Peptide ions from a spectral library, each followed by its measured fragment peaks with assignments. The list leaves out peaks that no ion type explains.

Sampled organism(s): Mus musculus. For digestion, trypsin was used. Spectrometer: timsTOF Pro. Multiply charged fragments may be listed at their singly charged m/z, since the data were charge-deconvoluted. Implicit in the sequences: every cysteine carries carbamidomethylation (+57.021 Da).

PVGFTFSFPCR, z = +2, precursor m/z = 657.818
432.202	112	y3
502.264	171	b5
718.357	128	b7-H2O
813.371	462	y6
914.417	303	y7
1100.495	218	y9-H2O
1118.510	999	y9
1217.576	368	y10
Assignment confidence: 0.99

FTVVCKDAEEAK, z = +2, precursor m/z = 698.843
231.111	61	b2-H2O
329.182	35	y3-H2O
330.180	177	b3-H2O
347.189	90	y3
404.161	26	internal CKD
419.263	51	a4
445.154	27	internal DAEE
447.263	41	b4
475.712	24	y8++
644.287	26	y6-H2O
662.297	158	y6
689.835	29	p-H2O++
790.393	223	y7
850.413	30	b7
921.448	16	b8
932.410	48	y8-H2O
950.423	523	y8
1049.490	479	y9
1148.557	414	y10
1231.590	20	y11-H2O
1249.605	215	y11
1396.676	999	p
Assignment confidence: 0.99